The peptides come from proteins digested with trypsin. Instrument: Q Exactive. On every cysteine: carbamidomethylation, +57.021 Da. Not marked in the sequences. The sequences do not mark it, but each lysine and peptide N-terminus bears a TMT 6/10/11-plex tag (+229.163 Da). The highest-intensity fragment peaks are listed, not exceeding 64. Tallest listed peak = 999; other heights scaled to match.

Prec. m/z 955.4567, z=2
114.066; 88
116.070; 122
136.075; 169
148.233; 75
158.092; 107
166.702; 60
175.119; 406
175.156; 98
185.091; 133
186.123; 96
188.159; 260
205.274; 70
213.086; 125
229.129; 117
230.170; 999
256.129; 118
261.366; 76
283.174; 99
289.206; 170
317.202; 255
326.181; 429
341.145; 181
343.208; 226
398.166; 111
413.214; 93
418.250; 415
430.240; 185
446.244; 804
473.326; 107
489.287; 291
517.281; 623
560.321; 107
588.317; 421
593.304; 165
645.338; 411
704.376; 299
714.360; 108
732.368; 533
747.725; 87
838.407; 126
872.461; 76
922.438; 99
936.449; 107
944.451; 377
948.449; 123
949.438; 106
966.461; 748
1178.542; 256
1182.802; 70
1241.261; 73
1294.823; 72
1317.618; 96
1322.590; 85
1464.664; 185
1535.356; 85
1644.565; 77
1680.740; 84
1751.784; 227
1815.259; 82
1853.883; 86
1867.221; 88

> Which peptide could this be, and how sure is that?
SEAAGSPDQGSTYSPAR (secure, 99%)

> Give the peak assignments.
136.075 -> imm Y; 158.092 -> y(1)-NH3; 175.119 -> y(1); 185.091 -> int. SP; 213.086 -> int. PD; 229.129 -> y(2)-NH3; 230.170 -> tag ion; 256.129 -> int. SPA; 289.206 -> a(1); 317.202 -> b(1); 326.181 -> y(3)-NH3; 341.145 -> int. PDQ; 343.208 -> y(3); 398.166 -> int. PDQG; 413.214 -> y(4)-NH3; 418.250 -> a(2); 430.240 -> y(4); 446.244 -> b(2); 489.287 -> a(3); 517.281 -> b(3); 560.321 -> a(4); 588.317 -> b(4); 593.304 -> y(5); 645.338 -> b(5); 704.376 -> a(6); 714.360 -> b(6)-H2O; 732.368 -> b(6); 838.407 -> y(8); 944.451 -> b(8); 948.449 -> y(9)-H2O; 949.438 -> y(9)-NH3; 966.461 -> y(9); 1178.542 -> y(11); 1317.618 -> b(12); 1322.590 -> y(13); 1464.664 -> y(15)

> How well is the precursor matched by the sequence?
Computed m/z 955.4581, giving -1.5 ppm error.

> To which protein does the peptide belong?
Chloride channel CLIC-like protein 1 (CLCC1, Q96S66), residues 519 to 535.

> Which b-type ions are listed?
b1, b2, b3, b4, b5, b6, b8 and b12.

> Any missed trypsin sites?
None.